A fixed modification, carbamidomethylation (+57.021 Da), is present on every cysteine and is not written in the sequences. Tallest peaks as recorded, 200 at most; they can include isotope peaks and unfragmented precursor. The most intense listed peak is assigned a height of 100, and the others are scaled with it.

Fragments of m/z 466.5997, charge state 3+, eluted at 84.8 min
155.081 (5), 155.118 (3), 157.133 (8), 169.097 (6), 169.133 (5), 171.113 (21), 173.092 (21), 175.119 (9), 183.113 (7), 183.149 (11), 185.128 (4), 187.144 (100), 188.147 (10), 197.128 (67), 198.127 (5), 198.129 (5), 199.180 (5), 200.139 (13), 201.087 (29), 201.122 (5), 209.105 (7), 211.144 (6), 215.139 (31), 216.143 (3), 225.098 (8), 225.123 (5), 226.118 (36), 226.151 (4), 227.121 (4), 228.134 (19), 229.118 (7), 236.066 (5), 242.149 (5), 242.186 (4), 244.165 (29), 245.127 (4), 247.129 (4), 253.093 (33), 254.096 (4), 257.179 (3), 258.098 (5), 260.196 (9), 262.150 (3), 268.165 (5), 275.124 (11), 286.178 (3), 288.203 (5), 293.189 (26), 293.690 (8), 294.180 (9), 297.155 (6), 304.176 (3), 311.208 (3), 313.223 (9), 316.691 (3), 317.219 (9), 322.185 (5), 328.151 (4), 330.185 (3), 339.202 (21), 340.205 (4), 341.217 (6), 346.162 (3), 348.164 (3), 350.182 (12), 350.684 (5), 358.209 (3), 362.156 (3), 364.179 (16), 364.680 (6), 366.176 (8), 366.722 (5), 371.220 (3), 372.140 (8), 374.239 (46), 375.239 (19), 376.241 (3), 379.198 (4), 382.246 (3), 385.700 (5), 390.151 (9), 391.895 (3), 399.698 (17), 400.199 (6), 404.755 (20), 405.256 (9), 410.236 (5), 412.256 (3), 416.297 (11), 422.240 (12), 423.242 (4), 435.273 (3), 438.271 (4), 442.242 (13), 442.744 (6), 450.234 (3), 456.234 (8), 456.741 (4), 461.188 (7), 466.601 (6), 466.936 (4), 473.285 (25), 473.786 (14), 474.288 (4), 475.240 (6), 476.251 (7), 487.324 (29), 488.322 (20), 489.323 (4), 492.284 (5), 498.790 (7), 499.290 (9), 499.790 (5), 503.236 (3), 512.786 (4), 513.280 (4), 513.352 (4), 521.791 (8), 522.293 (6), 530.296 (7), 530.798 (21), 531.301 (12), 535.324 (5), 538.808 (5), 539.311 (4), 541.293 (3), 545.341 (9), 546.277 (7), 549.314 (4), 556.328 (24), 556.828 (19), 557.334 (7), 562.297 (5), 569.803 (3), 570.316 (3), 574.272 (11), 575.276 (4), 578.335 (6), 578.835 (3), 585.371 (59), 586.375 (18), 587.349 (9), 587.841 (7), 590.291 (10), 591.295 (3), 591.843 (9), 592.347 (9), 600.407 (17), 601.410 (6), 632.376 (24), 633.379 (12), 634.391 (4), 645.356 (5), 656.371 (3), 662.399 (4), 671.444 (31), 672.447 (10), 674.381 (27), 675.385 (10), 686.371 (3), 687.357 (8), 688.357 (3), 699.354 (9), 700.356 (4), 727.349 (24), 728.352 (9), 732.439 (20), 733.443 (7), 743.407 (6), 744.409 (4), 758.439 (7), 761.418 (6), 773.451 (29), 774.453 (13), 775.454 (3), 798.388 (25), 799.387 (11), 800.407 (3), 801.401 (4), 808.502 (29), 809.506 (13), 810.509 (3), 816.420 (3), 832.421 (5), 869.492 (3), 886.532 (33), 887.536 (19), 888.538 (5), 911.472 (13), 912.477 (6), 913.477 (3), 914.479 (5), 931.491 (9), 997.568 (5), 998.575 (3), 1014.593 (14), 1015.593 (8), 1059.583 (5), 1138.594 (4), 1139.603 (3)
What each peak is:
| m/z | ion |
|---|---|
| 260.196 | y2 +LK |
| 317.219 | y3 +G |
| 374.239 | y4 +G |
| 487.324 | y5 +I |
| 244.165 | y5^2 |
| 600.407 | y6 +L |
| 671.444 | y7 +A |
| 808.502 | y8 +H |
| 404.755 | y8^2 |
| 473.285 | y9^2 +H |
| 530.798 | y10^2 +D |
| 391.895 | y11^3 +I |
| 225.123 | b2 +(-17.03)-QI |
| 590.291 | b5 +IDH |
| 727.349 | b6 +H |
| 364.179 | b6^2 |
| 798.388 | b7 +A |
| 399.698 | b7^2 |
| 911.472 | b8 +L |
| 512.786 | b9^2 +I |
| 541.293 | b10^2 +G |
| 1138.594 | b11 +G |
| 569.803 | b11^2 |
| 242.186 | y2-H2O |
| 521.791 | y10-H2O^2 |
| 578.335 | y11-H2O^2 |
| 197.128 | a2 |
| 562.297 | a5 |
| 699.354 | a6 |
| 466.601 | p^3 |
| 228.134 | internal IGG |
| 322.185 | internal HAL |
| 341.217 | internal LIGG |
| 346.162 | internal HHA |
| 366.176 | internal IDH |
| 390.151 | internal DHH |
| 435.273 | internal HALI |
| 461.188 | internal DHHA |
| 503.236 | internal IDHH |
| 198.129 | a2 isotope |
| 364.680 | b6^2 isotope |
| 375.239 | y4 isotope |
| 376.241 | y4 2nd isotope |
| 400.199 | b7^2 isotope |
| 405.256 | y8^2 isotope |
| 466.936 | p^3 isotope |
| 473.786 | y9^2 isotope |
| 474.288 | y9^2 2nd isotope |
| 522.293 | y10-H2O^2 isotope |
| 531.301 | y10^2 isotope |
| 578.835 | y11-H2O^2 isotope |
| 591.295 | b5 isotope |
| 601.410 | y6 isotope |
| 672.447 | y7 isotope |
| 700.356 | a6 isotope |
| 728.352 | b6 isotope |
| 799.387 | b7 isotope |
| 809.506 | y8 isotope |
| 810.509 | y8 2nd isotope |
| 912.477 | b8 isotope |
| 913.477 | b8 2nd isotope |
| 1139.603 | b11 isotope |
Best hit: (-17.03)-QIIDHHALIGGLK (0.99)
Modifications: cyclisation to pyroglutamate on the N-terminus | Chemical formula: C64H104N18O17 | Theoretical neutral mass: 1396.7827 Da | Precursor mass error: -3.9 ppm | Bond coverage: 10 of 12 | Protein's organism: Ruegeria pomeroyi
Probably mixed in: TLAPQLVEELRK, charge 3, m/z 466.28; its peaks: b2 215.139, y3 416.297, y4 545.341, y5 674.381, y6 773.451, y7 886.532, y8 1014.593

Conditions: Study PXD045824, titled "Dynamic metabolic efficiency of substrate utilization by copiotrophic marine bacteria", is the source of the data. The study covers Alteromonas macleodii and Ruegeria pomeroyi DSS-3. Sample conditions: strain: DSS-3; material: cells; medium: acetate. Digest: trypsin. The peptides were measured on Orbitrap Fusion.